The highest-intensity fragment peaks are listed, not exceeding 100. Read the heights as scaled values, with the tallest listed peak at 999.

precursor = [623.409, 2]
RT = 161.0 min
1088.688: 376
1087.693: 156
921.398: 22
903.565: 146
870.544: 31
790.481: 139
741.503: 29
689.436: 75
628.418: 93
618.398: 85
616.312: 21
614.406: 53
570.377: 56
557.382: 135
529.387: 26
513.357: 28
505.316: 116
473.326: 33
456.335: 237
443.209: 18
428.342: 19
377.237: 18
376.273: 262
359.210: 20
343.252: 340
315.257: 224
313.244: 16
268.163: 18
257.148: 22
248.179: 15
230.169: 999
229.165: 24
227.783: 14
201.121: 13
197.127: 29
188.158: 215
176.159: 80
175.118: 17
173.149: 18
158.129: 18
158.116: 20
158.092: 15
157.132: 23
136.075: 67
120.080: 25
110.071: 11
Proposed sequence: (+229.16)-LLTALEK(+229.16)
Reliability: 0.35
Not ruled out: (+229.16)-ILTALEK(+229.16) (0.30); (+229.16)-IITALEK(+229.16) (0.30)
Mass alone cannot separate the I and L versions.
What each peak is (first sequence):
mz,ion
230.169,intact tag
315.257,a1
343.252,b1
376.273,y1
428.342,a2
456.335,b2
505.316,y2
529.387,a3
557.382,b3
614.406,prec-H2O 2+
618.398,y3
628.418,b4
689.436,y4
741.503,b5
790.481,y5
870.544,b6
903.565,y6

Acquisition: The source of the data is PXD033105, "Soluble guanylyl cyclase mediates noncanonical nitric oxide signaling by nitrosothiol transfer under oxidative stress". The study covers Mus musculus and Rattus norvegicus. Cleaved with trypsin. Data were collected on Q Exactive HF.